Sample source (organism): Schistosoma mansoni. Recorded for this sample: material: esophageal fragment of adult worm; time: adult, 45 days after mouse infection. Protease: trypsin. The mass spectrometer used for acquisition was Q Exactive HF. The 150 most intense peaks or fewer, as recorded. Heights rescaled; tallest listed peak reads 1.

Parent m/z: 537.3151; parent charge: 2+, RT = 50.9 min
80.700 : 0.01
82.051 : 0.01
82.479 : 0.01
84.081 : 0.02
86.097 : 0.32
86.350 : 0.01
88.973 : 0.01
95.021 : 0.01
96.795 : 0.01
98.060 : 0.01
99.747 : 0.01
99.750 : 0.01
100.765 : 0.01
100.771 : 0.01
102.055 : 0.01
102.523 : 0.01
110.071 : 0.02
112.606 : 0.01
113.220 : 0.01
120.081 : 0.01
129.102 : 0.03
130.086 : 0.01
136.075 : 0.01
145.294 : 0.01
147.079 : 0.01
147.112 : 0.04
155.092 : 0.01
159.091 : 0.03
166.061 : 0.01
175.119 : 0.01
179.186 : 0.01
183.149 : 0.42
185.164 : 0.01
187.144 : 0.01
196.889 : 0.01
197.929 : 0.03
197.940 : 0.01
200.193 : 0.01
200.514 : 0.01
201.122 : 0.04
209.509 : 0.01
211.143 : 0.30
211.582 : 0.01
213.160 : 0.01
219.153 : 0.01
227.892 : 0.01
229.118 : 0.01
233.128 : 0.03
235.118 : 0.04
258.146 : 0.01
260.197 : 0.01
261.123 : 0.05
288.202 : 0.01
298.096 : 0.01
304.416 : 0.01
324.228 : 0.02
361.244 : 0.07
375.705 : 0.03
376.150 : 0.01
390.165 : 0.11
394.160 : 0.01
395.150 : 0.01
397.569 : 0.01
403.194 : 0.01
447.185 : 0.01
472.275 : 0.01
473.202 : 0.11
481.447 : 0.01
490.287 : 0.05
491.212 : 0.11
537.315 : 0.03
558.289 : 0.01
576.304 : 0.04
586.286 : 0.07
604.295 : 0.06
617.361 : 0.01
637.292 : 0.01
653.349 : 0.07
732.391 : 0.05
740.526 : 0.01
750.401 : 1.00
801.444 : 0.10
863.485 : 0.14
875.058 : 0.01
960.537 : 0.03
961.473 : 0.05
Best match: LPIPYETIK
Match confidence: 0.99
Modified residues: none | Calculated mass: 1072.6168 Da | Precursor error: -1.1 ppm | Backbone bonds with an ion: 8 of 8 | Observed mass: 1072.616 Da | Residues whose order the peaks leave open: none
Ions assigned:
- 84.081: imm K-NH3
- 86.097: imm L/I
- 102.055: imm E
- 129.102: y1-H2O
- 130.086: y1-NH3
- 136.075: imm Y
- 147.112: y1
- 183.149: a2
- 211.143: b2
- 233.128: internal PY-CO
- 260.197: y2
- 261.123: internal PY
- 324.228: b3
- 361.244: y3
- 375.705: y6 2+
- 376.150: internal YET-H2O
- 390.165: internal PYE
- 394.160: internal YET
- 472.275: y4-H2O
- 490.287: y4
- 491.212: internal PYET
- 537.315: parent 2+
- 604.295: internal PYETI
- 653.349: y5
- 732.391: y6-H2O
- 750.401: y6
- 863.485: y7
- 960.537: y8